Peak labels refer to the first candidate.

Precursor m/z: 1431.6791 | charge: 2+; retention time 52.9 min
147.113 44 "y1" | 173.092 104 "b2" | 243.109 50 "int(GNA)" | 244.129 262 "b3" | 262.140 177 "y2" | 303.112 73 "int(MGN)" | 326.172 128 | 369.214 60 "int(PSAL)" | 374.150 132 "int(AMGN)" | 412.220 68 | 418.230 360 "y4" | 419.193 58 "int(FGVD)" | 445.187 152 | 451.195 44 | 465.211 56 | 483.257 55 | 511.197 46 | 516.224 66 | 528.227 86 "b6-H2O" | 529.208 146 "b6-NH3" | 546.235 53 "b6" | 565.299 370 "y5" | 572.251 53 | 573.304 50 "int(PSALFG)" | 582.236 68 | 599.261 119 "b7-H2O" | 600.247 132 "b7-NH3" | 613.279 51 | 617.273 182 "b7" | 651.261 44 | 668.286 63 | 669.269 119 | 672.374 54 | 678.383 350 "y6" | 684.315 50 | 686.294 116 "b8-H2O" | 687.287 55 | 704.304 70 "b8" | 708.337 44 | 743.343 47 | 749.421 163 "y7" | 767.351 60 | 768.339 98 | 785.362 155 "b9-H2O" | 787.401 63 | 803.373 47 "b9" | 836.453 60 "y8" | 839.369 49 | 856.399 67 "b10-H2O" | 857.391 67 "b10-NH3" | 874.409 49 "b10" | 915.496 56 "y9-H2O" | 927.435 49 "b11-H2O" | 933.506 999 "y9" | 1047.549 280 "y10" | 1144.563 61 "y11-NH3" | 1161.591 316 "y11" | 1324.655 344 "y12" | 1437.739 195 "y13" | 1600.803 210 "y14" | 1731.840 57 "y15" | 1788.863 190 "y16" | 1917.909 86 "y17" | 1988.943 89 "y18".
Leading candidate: TAAMGNASVAAEGMYLYNNPSALFGVDK
ID confidence: confident, 99%
Modified residues: none | Calculated monoisotopic mass: 2861.3364 Da | Precursor error: +2.5 ppm | Matched intensity: 81% | Backbone bonds with an ion: 23 of 27 | Observed mass: 2861.344 Da | Stretches of unproven order: T1-A2, M4-N6, G25-V26

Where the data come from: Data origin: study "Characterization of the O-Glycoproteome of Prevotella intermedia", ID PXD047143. The sample comes from Prevotella intermedia ATCC 25611 = DSM 20706. The sample: strain: ATCC 25611. Proteins were digested with trypsin. Instrument of acquisition: Orbitrap Fusion Lumos.